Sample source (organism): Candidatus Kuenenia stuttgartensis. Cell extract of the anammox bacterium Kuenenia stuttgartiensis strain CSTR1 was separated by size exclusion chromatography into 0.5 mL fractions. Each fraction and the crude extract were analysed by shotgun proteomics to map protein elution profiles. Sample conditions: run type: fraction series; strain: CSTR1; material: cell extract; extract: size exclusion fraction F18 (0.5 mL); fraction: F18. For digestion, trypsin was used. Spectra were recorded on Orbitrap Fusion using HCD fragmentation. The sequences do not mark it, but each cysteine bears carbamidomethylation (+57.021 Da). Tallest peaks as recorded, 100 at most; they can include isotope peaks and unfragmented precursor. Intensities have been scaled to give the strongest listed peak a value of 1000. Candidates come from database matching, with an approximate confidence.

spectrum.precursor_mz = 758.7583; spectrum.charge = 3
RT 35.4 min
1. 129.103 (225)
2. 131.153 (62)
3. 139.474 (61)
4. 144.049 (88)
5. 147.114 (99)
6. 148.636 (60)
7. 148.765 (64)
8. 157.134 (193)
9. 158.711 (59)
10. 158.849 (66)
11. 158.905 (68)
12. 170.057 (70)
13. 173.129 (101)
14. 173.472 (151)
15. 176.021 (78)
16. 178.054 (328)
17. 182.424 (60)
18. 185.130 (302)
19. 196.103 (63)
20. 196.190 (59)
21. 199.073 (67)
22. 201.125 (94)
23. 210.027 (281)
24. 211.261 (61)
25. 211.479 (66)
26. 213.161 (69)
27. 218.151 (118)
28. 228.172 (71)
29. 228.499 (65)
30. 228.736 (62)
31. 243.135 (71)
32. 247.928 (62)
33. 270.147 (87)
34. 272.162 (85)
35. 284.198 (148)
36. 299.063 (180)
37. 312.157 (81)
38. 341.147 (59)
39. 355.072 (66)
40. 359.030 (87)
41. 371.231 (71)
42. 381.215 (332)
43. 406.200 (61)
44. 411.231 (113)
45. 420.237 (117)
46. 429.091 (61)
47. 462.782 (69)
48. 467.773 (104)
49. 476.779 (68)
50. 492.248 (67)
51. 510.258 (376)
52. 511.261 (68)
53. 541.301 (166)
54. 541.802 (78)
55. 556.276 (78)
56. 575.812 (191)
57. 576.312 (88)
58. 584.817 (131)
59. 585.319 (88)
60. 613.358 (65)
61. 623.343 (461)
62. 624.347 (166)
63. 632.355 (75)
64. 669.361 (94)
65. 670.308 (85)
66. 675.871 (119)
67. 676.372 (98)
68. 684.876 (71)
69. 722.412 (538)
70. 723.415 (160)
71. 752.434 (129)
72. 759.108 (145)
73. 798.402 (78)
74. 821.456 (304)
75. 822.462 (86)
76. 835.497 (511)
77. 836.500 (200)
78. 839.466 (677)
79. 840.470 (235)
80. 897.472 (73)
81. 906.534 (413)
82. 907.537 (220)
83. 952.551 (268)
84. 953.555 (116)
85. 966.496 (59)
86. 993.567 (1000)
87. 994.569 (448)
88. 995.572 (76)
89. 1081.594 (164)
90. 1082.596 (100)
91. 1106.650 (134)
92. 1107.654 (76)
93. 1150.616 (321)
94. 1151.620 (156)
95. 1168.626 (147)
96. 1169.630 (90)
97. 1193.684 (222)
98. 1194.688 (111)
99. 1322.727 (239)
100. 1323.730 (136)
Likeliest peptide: ALVKPENSIESLSALVLEYAK
Confidence: 0.99
Mods: none
Formula: C103H172N24O33
Cleavages seen: 16 of 20
Observed mass: 2273.253 Da
Stretches of unproven order: A1-L2, K4-N7
Matched peaks: 129.103 (y1-H2O), 147.114 (y1), 157.134 (a2), 185.130 (b2), 201.125 (y2-NH3), 213.161 (int. LV), 218.151 (y2), 228.172 (int. VK), 243.135 (int. IE), 272.162 (int. LSA), 284.198 (b3), 341.147 (int. PEN), 371.231 (int. SALV), 381.215 (y3), 406.200 (int. LEY), 411.231 (b8-H2O²⁺), 420.237 (b8²⁺), 467.773 (b9-H2O²⁺), 476.779 (b9²⁺), 492.248 (y4-H2O), 510.258 (y4), 511.261 (y4 13C), 541.301 (b10²⁺), 541.802 (b10²⁺ 13C), 575.812 (b11-H2O²⁺), 576.312 (b11-H2O²⁺ 13C), 584.817 (b11²⁺), 585.319 (b11²⁺ 13C), 623.343 (y5), 624.347 (y5 13C), 632.355 (b12-H2O²⁺), 670.308 (int. PENSIE), 675.871 (b13-H2O²⁺), 676.372 (b13-H2O²⁺ 13C), 684.876 (b13²⁺), 722.412 (y6), 723.415 (y6 13C), 752.434 (b7), 821.456 (b8-H2O), 822.462 (b8-H2O 13C), 835.497 (y7), 836.500 (y7 13C), 839.466 (b8), 840.470 (b8 13C), 906.534 (y8), 907.537 (y8 13C), 952.551 (b9), 953.555 (b9 13C), 993.567 (y9), 994.569 (y9 13C), 995.572 (y9 13C2), 1081.594 (b10), 1082.596 (b10 13C), 1106.650 (y10), 1107.654 (y10 13C), 1150.616 (b11-H2O), 1151.620 (b11-H2O 13C), 1168.626 (b11), 1169.630 (b11 13C), 1193.684 (y11), 1194.688 (y11 13C), 1322.727 (y12), 1323.730 (y12 13C)